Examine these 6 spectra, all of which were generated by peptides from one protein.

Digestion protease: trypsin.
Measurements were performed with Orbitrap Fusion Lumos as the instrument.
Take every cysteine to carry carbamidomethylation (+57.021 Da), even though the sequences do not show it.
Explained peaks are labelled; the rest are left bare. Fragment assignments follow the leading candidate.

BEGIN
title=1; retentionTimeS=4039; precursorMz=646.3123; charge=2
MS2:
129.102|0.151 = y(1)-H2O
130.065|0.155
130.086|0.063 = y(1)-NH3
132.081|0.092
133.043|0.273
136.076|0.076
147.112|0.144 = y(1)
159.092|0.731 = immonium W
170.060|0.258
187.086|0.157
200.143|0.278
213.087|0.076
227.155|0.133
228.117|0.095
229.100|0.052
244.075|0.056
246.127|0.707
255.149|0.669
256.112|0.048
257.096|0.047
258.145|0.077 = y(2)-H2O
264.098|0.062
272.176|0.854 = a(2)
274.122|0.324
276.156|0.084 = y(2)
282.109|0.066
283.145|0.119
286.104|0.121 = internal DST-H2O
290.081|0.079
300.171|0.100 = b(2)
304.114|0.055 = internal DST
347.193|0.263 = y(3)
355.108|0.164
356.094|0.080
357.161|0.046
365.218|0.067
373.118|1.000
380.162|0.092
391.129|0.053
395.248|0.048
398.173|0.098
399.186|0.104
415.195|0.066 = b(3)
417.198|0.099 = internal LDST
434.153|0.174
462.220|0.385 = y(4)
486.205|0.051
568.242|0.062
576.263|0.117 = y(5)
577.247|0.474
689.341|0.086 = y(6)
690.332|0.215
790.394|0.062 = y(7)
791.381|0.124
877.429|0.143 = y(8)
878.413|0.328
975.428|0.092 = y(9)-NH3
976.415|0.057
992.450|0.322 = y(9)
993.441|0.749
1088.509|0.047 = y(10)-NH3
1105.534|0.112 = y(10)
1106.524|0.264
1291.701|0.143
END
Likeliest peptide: WLDSTLNDAEK
Confidence: 99%

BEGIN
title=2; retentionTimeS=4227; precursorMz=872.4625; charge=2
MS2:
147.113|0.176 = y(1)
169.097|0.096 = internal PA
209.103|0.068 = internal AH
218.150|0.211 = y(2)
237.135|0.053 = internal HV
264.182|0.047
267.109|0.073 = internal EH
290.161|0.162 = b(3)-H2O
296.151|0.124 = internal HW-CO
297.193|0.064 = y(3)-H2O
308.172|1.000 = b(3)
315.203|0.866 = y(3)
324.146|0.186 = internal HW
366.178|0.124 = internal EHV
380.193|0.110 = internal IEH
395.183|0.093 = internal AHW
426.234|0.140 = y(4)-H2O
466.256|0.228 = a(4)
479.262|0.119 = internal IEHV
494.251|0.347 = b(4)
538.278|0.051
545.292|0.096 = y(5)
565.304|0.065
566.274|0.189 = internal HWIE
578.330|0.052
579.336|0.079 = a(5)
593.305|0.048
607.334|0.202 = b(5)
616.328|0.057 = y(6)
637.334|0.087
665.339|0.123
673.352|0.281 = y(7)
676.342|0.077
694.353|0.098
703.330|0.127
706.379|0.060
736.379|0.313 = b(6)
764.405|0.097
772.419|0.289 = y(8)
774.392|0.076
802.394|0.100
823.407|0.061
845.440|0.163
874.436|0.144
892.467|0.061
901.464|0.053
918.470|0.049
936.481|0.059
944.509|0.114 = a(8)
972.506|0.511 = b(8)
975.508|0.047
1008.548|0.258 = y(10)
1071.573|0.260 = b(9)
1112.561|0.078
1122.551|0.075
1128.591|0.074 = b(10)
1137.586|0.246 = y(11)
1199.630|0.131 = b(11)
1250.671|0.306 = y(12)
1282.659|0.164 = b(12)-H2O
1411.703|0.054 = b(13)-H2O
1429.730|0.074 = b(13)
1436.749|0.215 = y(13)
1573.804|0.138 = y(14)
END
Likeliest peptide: VAHWIEHVVGATEPAK
Confidence: 99%

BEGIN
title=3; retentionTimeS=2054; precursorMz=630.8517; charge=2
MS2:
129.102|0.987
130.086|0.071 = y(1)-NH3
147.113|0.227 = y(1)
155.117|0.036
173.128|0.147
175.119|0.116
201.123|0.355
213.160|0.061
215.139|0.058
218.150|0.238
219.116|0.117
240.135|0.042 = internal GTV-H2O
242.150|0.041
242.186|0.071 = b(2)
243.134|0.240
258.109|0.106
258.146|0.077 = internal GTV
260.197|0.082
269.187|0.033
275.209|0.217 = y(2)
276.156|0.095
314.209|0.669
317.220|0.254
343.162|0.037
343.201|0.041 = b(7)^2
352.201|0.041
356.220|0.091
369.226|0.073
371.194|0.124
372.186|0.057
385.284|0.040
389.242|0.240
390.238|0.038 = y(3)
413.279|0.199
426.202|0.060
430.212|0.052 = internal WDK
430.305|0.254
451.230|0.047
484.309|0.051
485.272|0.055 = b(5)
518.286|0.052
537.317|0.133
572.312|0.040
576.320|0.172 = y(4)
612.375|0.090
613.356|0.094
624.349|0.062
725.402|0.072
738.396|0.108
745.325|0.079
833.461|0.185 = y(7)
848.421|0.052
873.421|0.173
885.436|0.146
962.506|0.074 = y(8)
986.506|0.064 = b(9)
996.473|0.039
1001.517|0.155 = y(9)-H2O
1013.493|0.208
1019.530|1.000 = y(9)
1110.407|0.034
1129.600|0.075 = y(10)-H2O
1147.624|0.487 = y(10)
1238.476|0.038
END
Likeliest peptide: IKGEGTVWDKK
Confidence: 99%

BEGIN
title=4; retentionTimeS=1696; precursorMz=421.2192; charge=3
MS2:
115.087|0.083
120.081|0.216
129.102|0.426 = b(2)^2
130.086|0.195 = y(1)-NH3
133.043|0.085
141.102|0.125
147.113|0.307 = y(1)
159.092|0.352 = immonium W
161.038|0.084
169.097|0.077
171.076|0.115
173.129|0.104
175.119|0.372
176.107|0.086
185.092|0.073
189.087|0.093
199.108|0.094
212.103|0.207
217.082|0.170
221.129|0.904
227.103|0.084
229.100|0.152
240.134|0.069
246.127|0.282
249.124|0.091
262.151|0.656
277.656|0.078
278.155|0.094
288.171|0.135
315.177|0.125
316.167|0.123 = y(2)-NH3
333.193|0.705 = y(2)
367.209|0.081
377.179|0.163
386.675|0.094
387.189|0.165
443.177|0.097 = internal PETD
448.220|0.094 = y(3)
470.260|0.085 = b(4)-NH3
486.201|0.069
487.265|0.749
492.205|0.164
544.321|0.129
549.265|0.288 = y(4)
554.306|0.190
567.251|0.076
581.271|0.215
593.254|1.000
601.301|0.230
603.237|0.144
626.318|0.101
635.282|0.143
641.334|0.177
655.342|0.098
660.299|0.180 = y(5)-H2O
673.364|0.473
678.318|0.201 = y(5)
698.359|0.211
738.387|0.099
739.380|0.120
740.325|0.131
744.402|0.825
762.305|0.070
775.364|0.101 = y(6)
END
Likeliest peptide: KKETPETDWK
Confidence: 99%
Looks chimeric with: TFTDDSR/2 at m/z 421.19, with 175.119 [y(1)] | 249.124 [b(2)] | 262.151 [y(2)] | 377.179 [y(3)] | 492.205 [y(4)] | 593.254 [y(5)] | 740.325 [y(6)]

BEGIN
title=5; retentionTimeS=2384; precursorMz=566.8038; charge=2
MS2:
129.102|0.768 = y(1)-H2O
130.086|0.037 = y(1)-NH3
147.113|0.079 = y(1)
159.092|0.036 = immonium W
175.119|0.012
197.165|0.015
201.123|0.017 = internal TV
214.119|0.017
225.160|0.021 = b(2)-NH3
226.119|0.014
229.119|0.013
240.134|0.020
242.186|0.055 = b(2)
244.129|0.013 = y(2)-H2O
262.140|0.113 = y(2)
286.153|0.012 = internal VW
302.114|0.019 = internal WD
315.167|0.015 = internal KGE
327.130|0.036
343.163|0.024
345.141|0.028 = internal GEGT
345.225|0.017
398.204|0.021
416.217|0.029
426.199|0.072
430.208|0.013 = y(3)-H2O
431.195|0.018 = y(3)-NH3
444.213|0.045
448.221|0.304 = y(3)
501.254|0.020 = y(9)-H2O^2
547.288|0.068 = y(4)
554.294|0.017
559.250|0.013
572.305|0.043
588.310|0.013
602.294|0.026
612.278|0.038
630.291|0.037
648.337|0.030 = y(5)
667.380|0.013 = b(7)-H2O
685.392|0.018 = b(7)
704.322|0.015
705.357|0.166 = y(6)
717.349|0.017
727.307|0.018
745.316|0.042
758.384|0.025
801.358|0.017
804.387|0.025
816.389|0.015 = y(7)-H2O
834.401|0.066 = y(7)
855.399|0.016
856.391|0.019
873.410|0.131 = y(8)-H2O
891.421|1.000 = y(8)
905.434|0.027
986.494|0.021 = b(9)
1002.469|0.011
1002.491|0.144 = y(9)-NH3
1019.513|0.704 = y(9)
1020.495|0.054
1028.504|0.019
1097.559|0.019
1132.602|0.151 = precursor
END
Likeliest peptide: IKGEGTVWDK
Confidence: 99%

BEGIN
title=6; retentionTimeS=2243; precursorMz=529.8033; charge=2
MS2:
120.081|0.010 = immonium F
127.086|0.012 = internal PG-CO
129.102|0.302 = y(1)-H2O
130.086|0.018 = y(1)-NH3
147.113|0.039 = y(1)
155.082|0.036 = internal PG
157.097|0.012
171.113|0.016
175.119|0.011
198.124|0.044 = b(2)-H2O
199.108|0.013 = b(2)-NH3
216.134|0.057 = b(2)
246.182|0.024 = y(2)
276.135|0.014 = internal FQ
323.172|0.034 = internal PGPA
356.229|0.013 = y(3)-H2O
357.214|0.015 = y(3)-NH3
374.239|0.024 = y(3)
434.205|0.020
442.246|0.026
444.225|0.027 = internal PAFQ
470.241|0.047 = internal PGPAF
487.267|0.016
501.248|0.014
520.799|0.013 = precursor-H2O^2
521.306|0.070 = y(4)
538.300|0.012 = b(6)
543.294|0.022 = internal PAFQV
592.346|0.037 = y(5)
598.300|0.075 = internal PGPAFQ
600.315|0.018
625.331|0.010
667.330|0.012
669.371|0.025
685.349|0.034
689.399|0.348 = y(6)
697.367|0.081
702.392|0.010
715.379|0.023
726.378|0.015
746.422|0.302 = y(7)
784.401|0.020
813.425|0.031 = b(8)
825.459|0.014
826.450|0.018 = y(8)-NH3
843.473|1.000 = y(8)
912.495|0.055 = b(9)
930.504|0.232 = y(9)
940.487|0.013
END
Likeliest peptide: KSPGPAFQVK
Confidence: 99%

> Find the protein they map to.
Uncharacterized protein (g.16029, A0A1B6GEX7, Cuerna arida).

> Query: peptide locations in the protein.
VAHWIEHVVGATEPAK (125-140), KSPGPAFQVK (146-155), WLDSTLNDAEK (223-233), KKETPETDWK (239-248), IKGEGTVWDK (268-277), IKGEGTVWDKK (268-278).

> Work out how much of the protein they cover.
58 of 298 residues; coverage 19%.